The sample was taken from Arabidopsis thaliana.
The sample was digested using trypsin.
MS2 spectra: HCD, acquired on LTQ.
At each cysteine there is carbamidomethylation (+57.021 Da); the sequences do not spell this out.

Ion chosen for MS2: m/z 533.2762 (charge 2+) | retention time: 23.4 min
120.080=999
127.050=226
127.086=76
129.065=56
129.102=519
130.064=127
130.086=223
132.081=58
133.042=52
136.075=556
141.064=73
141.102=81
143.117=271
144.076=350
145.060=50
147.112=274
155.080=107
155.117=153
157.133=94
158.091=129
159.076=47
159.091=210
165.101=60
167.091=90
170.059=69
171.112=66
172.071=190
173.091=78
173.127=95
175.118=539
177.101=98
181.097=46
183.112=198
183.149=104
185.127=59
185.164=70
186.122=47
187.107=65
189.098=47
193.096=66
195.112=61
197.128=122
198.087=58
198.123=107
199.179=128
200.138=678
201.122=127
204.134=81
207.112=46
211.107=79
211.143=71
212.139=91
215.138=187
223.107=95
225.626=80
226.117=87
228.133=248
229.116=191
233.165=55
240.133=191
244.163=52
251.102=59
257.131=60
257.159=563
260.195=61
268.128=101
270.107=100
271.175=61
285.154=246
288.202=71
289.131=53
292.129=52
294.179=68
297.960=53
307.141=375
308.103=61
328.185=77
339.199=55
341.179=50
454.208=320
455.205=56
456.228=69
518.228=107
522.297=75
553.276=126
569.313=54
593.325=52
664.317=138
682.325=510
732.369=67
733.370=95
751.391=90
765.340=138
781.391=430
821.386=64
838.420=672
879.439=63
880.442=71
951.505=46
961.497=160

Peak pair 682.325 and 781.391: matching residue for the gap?
The gap is 99.066, which matches valine (V), residue mass 99.068.

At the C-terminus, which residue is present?
Arginine (R)

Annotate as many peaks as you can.
120.080 F immonium
200.138 a2
838.420 y7
257.159 a3
175.118 y1
682.325 y5
781.391 y6
228.133 b2
285.154 b3
664.317 y5-H2O
158.091 y1-NH3
268.128 b3-NH3
211.107 b2-NH3
522.297 y4
288.202 y2
821.386 y7-NH3
271.175 y2-NH3
133.042 C(cam) immonium
951.505 y8

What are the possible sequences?
1) NLGVCSFLR	very likely, 90%

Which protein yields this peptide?
Histidine--tRNA ligase, cytoplasmic (At3g02760, F4IYF8), residues 264 to 272; the same sequence is also encoded elsewhere (other genes: 3).

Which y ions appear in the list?
y1, y2, y4, y5, y6, y7 and y8.